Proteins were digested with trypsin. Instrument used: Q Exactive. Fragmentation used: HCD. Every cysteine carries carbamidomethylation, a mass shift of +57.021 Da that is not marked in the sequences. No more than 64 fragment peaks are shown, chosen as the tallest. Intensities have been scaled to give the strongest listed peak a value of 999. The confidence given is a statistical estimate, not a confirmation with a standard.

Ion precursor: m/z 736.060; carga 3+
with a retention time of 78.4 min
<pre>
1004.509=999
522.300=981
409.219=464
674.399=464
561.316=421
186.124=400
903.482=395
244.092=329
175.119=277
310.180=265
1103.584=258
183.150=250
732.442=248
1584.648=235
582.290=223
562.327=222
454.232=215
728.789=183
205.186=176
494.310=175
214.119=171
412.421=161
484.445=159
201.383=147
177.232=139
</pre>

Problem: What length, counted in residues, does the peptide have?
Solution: Number of residues: 21.

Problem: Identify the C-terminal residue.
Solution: R, that is, arginine.

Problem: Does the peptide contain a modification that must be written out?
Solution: No.

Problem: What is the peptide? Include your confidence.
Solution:
1. HTAVIPIAGDQVTNDIAMALR	99%

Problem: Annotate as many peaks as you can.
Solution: y1 at 175.119, y5 at 561.316, y6 at 674.399, y8 at 903.482, y9 at 1004.509, b4 at 409.219, b5 at 522.300, b6++ at 310.180, b7 at 732.442, b11 at 1103.584, a5 at 494.310, int DQ at 244.092, int PIAGD at 454.232, int PIAGDQ at 582.290